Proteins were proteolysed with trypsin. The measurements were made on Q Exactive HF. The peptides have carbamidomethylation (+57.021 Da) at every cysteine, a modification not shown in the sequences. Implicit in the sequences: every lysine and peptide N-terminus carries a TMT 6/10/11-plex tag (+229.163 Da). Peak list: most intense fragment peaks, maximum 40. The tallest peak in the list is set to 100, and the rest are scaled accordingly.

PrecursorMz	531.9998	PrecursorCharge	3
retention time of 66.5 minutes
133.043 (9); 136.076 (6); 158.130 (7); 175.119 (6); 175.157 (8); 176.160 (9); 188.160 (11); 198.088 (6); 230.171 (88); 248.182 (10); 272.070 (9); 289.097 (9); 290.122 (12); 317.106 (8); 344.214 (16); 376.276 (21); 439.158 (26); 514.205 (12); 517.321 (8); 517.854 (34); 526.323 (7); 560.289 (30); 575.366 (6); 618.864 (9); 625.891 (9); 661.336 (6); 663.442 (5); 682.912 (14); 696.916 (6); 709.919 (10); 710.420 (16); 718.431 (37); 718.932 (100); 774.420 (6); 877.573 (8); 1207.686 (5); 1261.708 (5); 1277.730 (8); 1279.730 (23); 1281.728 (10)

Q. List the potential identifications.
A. NTDTLSKK
Conf.: 99%
Also possible: none close

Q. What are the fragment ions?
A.
  230.17 cleaved tag
  344.21 b1
  376.28 y1
  517.85 y5++
  526.32 parent-NH3+++
  560.29 b3
  575.37 y6++
  625.89 y7++
  661.34 b4
  774.42 b5